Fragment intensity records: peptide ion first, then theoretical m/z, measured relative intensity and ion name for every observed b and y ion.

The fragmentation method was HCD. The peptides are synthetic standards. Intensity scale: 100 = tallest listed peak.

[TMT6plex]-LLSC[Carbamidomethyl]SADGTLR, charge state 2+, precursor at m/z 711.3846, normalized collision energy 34
446.272 / 100 "y4",
343.254 / 39 "b1",
976.497 / 36 "b7",
175.119 / 31 "y1",
456.338 / 22 "b2",
703.401 / 17 "b4",
1079.515 / 16 "y10",
966.431 / 13 "y9",
543.370 / 8 "b3",
790.433 / 6 "b5",
879.399 / 5 "y8",
1033.519 / 5 "b8",
1134.566 / 5 "b9",
719.368 / 4 "y7",
861.470 / 4 "b6",
1247.650 / 4 "b10",
288.203 / 3 "y2",
561.299 / 3 "y5",
632.336 / 3 "y6",
389.251 / 1 "y3"

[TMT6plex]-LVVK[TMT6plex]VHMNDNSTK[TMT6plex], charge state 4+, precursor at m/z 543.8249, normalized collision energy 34
499.362 / 100 "b5++",
567.892 / 92 "b6++",
498.967 / 62 "b9+++",
376.276 / 50 "y1",
477.323 / 50 "y2",
449.828 / 44 "b4++",
564.355 / 42 "y3",
536.981 / 38 "b10+++",
378.930 / 33 "b6+++",
460.625 / 31 "b8+++",
678.398 / 23 "y4",
422.610 / 12 "b7+++",
565.992 / 12 "b11+++",
633.412 / 12 "b7++",
793.425 / 12 "y5",
907.468 / 12 "y6",
747.947 / 8 "b9++",
343.254 / 6 "b1",
442.323 / 6 "b2",
690.434 / 6 "b8++",
239.165 / 2 "y2++",
599.675 / 2 "b12+++",
804.968 / 2 "b10++"

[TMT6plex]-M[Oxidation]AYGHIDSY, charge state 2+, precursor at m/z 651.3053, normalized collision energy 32
403.197 / 100 "b5++",
668.328 / 69 "b4",
517.252 / 66 "b7++",
805.386 / 36 "b5",
611.306 / 21 "b3",
269.113 / 13 "y2",
560.768 / 13 "b8++",
459.739 / 9 "b6++",
182.081 / 8 "y1",
448.243 / 7 "b2",
377.206 / 5 "b1",
634.283 / 5 "y5",
384.140 / 3 "y3",
691.305 / 3 "y6",
497.224 / 2 "y4",
918.471 / 2 "b6",
925.405 / 2 "y8"

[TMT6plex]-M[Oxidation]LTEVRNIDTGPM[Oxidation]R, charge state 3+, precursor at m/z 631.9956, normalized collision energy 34
587.803 / 100 "y10++",
659.355 / 76 "b9++",
577.276 / 58 "y5",
175.119 / 40 "y1",
720.380 / 37 "b4",
738.390 / 21 "b11++",
652.325 / 19 "y11++",
488.278 / 9 "b6++",
692.303 / 7 "y6",
377.206 / 6 "b1",
860.434 / 6 "b13++",
545.300 / 4 "b7++",
702.849 / 4 "y12++",
759.391 / 4 "y13++",
819.448 / 4 "b5",
919.430 / 4 "y8",
476.229 / 3 "y4",
490.290 / 3 "b2",
709.879 / 3 "b10++",
419.207 / 1 "y3"

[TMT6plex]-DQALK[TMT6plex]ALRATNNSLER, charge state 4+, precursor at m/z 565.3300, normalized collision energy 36
175.119 / 100 "y1",
695.400 / 62 "b15+++",
614.691 / 40 "b13+++",
543.340 / 37 "b6++",
507.821 / 30 "b5++",
638.708 / 28 "y15+++",
585.681 / 25 "b12+++",
345.197 / 21 "b1",
652.386 / 20 "b14+++",
544.293 / 17 "b3",
504.278 / 15 "y4",
618.321 / 15 "y5",
599.882 / 14 "b7++",
452.291 / 12 "b8+++",
596.021 / 12 "y14+++",
547.666 / 11 "b11+++",
732.363 / 9 "y6",
904.448 / 9 "y8",
417.246 / 8 "y3",
304.162 / 7 "y2",
473.256 / 6 "b2",
622.839 / 6 "y11++",
657.377 / 6 "b4",
572.342 / 5 "y13+++",
833.411 / 5 "y7",
921.534 / 4 "b13++",
509.652 / 3 "b10+++",
587.320 / 3 "y10++",
801.468 / 3 "y12++"

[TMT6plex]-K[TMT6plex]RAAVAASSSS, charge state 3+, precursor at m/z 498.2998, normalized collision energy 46
528.358 / 100 "b6++",
492.840 / 70 "b5++",
106.050 / 46 "y1",
443.305 / 37 "b4++",
193.082 / 34 "y2",
563.877 / 33 "b7++",
607.393 / 11 "b8++",
372.268 / 9 "b2++",
407.787 / 7 "b3++",
587.428 / 4 "b1",
984.672 / 3 "b5",
1055.709 / 3 "b6",
294.218 / 2 "b1++"

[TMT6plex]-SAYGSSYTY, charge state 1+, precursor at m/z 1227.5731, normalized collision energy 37
388.239 / 100 "b2",
317.202 / 80 "b1",
551.303 / 64 "b3",
695.356 / 62 "b5",
608.324 / 61 "b4",
782.388 / 49 "b6",
945.452 / 14 "b7",
283.129 / 5 "y2",
1046.499 / 5 "b8",
182.081 / 2 "y1"

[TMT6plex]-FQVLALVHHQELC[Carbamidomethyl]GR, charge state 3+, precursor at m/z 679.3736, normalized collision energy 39
788.487 / 100 "b5",
899.415 / 58 "y7",
901.571 / 55 "b6",
717.450 / 54 "b4",
762.356 / 54 "y6",
604.366 / 53 "b3",
1036.474 / 30 "y8",
634.298 / 23 "y5",
1000.639 / 23 "b7",
450.211 / 21 "y7++",
175.119 / 12 "y1",
377.239 / 12 "b1",
518.741 / 9 "y8++",
1135.542 / 8 "y9",
392.171 / 7 "y3",
1319.664 / 7 "y11",
232.140 / 5 "y2",
1137.698 / 4 "b8",
1432.748 / 4 "y12",
569.353 / 3 "b8++",
931.501 / 3 "b14++",
1248.627 / 3 "y10"

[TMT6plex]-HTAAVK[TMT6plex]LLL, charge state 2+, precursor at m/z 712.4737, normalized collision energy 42
610.351 / 100 "b4",
367.229 / 89 "b1",
533.842 / 87 "b6++",
709.419 / 57 "b5",
539.314 / 54 "b3",
590.384 / 51 "b7++",
468.277 / 44 "b2",
715.528 / 41 "y4",
1057.718 / 30 "y8",
814.596 / 18 "y5",
956.671 / 18 "y7",
646.926 / 17 "b8++",
885.633 / 17 "y6"

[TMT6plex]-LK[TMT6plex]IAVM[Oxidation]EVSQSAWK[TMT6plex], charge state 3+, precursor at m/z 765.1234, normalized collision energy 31
679.928 / 100 "b8++",
720.424 / 100 "y4",
935.515 / 100 "y6",
562.355 / 83 "y2",
630.393 / 83 "b7++",
376.276 / 67 "y1",
442.820 / 50 "b4++",
633.392 / 50 "y3",
723.444 / 50 "b9++",
492.355 / 33 "b5++",
565.872 / 33 "b6++",
787.473 / 33 "b10++",
830.989 / 33 "b11++",
848.483 / 33 "y5",
866.508 / 17 "b12++",
1034.583 / 17 "y7"

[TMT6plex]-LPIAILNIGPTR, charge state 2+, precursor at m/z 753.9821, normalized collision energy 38
343.254 / 100 "b1",
1164.710 / 86 "y11",
954.573 / 12 "y9",
624.428 / 9 "b4",
737.512 / 8 "b5",
175.119 / 7 "y1",
430.241 / 7 "y4",
770.452 / 7 "y7",
553.391 / 6 "b3",
883.536 / 6 "y8",
964.639 / 6 "b7",
850.596 / 5 "b6",
657.368 / 4 "y6",
373.219 / 3 "y3",
440.307 / 3 "b2",
543.325 / 3 "y5",
1067.657 / 3 "y10",
582.859 / 2 "y11++",
1077.723 / 2 "b8",
1134.745 / 2 "b9"

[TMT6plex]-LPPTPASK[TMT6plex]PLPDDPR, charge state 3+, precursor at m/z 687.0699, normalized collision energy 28
272.172 / 100 "y2",
894.519 / 52 "b13++",
343.254 / 15 "b1",
858.978 / 4 "y14++",
625.897 / 3 "b8++",
175.119 / 2 "y1",
730.966 / 2 "b10++",
837.006 / 2 "b12++"